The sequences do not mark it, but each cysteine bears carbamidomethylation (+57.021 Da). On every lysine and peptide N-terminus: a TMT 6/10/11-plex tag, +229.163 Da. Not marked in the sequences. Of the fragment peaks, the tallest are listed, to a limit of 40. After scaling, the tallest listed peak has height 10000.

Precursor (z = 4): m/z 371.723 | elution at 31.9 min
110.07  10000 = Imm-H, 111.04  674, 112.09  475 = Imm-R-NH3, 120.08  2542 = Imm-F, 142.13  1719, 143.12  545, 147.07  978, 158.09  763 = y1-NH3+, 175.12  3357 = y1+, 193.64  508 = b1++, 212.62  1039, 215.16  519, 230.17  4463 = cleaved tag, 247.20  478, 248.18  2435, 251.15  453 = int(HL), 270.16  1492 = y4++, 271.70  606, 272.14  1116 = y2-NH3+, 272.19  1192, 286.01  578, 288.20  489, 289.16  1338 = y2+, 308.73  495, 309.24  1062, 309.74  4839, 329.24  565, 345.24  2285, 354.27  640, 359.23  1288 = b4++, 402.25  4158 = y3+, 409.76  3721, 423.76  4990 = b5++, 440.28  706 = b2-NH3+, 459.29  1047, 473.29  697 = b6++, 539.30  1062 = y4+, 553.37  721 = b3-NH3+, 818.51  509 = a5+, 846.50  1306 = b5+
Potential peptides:
- RAIFEVHLNR (confidence 0.99)
Mods: only the fixed ones; Molecular formula: C64[13C]4H111N20[15N]O16; Calculated mass: 1482.8622 Da; Intensity explained: 62%; Organism: Synechococcus elongatus

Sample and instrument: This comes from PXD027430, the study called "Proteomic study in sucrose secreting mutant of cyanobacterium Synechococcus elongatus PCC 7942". The sample material stems from Synechococcus elongatus PCC 7942 = FACHB-805. Sample details: strain: PCC 7942. The enzyme used for digestion was trypsin. The mass spectrometer was Q Exactive HF.